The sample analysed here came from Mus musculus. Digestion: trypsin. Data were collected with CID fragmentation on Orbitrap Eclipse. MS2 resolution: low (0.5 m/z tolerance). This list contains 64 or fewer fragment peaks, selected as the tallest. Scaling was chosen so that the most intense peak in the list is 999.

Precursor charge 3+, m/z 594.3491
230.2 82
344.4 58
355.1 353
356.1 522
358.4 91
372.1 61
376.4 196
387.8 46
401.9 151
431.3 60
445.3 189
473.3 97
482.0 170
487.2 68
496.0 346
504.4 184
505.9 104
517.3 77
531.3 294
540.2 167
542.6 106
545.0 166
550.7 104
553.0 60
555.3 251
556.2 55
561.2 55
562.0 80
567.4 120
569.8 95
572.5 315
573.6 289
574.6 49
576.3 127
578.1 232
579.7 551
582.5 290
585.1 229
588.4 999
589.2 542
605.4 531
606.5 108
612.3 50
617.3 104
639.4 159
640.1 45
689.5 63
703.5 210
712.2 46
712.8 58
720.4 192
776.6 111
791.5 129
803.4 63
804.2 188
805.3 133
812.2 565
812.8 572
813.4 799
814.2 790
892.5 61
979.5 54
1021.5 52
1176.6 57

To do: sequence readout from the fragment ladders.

At charge 3+, a precursor m/z of 594.3491 gives a neutral mass of 1780.025 Da.

y ladder, starting at 19.018 for water plus a proton, read from the C-terminus:
y1 376.4: +357.4 = K(+229.16)
y2 504.4: +128.0 = Q
y3 605.4: +101.0 = T
y4 720.4: +115.0 = D
y5 791.5: +71.1 = A
y6 892.5: +101.0 = T
y7 979.5: +87.0 = S
Remaining mass between the last y ion and MH+: 801.5 = a gap (residues unknown)

That gives <801.5>STADTQK[TMT6plex]; these steps do not settle the rest.

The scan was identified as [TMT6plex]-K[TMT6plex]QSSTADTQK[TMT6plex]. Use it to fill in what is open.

801.5 = [TMT6plex]-K[TMT6plex]QS (calculated 801.511)
Calculated mass 1780.030 Da; observed 1780.025 Da.

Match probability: 0.99
Identified fragments:
358.4  b2^2+ or y1-H2O
376.4  y1
401.9  b3^2+
445.3  b4^2+
496.0  b5^2+
504.4  y2
531.3  b6^2+
605.4  y3
606.5  y3 13C
639.4  b8^2+
703.5  b9^2+
720.4  y4
791.5  y5
892.5  y6
979.5  y7